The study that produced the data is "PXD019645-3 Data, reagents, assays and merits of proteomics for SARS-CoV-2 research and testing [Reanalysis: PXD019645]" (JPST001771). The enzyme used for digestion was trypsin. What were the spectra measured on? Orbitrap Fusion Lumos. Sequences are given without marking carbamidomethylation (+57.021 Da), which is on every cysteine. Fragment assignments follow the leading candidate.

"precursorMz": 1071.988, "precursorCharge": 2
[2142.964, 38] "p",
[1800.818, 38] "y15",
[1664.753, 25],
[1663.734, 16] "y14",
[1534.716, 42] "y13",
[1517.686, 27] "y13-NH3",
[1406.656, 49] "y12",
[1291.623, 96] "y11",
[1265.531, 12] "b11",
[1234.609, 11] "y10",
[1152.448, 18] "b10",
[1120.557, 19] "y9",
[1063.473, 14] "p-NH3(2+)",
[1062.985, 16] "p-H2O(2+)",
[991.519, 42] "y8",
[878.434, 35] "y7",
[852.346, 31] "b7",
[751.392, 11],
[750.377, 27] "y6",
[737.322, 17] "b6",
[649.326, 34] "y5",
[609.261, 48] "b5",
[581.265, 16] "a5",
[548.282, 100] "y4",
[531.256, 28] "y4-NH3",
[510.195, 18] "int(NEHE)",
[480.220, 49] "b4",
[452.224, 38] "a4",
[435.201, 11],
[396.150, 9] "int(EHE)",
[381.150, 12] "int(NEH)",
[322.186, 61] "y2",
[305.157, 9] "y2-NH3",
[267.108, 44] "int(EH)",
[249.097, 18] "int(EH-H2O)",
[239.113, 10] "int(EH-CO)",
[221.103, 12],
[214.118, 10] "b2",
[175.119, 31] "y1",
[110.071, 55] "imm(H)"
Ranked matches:
- VNEHEQDGNELQTTPEFR (0.99)
Modifications: none | Observed mass: 2141.961 Da